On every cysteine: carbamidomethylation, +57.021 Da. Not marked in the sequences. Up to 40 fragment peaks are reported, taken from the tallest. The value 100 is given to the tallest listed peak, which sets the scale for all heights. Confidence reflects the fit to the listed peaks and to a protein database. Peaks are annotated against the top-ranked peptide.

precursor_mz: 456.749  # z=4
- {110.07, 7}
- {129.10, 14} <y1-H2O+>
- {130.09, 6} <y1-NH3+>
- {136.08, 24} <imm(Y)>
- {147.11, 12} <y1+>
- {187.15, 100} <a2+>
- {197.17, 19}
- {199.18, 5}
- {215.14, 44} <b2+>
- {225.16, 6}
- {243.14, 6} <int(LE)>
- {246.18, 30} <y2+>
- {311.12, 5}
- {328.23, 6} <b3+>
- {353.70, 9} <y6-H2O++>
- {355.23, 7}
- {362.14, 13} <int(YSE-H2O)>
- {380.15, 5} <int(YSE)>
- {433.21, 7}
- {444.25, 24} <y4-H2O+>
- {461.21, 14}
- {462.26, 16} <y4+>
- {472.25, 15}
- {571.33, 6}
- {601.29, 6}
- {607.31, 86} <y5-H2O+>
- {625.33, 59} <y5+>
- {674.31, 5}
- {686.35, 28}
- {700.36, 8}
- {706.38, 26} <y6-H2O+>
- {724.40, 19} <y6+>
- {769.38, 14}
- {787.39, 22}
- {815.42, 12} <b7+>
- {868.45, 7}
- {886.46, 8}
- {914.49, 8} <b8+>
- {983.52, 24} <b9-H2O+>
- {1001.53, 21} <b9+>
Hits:
- TLLEDKDVSVVYSEVK (0.99)
Mods: none | Chemical formula: C81H134N18O29 | Calculated mass: 1822.9564 Da | Taxon: Homo sapiens | Observed mass: 1822.967 Da | Order not shown by the fragments: T1-L2, E4-D7, S13-E14

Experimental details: Derived from Homo sapiens. The digesting enzyme was trypsin. Fragmentation mode: HCD.